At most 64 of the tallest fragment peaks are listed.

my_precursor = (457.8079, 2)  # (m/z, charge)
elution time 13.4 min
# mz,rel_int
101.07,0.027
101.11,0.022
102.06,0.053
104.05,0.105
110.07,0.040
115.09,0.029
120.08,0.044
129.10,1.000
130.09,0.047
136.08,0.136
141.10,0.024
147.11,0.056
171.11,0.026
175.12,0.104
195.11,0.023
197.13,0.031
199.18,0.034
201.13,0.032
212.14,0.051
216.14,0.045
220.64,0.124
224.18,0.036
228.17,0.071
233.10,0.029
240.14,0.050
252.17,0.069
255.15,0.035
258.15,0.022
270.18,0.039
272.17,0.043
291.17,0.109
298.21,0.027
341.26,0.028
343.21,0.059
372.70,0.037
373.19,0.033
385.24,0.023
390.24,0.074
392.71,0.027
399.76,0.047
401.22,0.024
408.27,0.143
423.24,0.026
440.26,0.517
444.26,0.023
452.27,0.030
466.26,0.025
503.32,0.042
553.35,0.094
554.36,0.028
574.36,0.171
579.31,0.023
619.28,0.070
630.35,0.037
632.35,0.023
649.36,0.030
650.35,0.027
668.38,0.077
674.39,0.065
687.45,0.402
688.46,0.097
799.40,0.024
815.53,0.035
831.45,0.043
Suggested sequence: VKLAIVSGK [firm, 99%]
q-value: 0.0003; Organism: Acididesulfobacillus acetoxydans
Fragment matches:
129.10 y1-18
687.45 y7
574.36 y6
408.27 y8(2+)
291.17 y3
390.24 y4
228.17 b2
147.11 y1
130.09 y1-17
399.76 y8-17(2+)
503.32 y5
815.53 y8
341.26 b3
298.21 LAI internal
101.11 imm. K

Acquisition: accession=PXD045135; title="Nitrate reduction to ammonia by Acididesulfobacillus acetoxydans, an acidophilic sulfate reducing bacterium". The sample was prepared from Acididesulfobacillus acetoxydans. Recorded for this sample: strain: DSM 29876; material: cells; medium: anoxic basal medium with glycerol and yeast extract; time: mid-exponential phase; treatment: sulfate as electron acceptor (20 mM sulfate). The enzyme used for digestion was trypsin. Spectra were acquired by HCD fragmentation; the instrument was Orbitrap Exploris 480.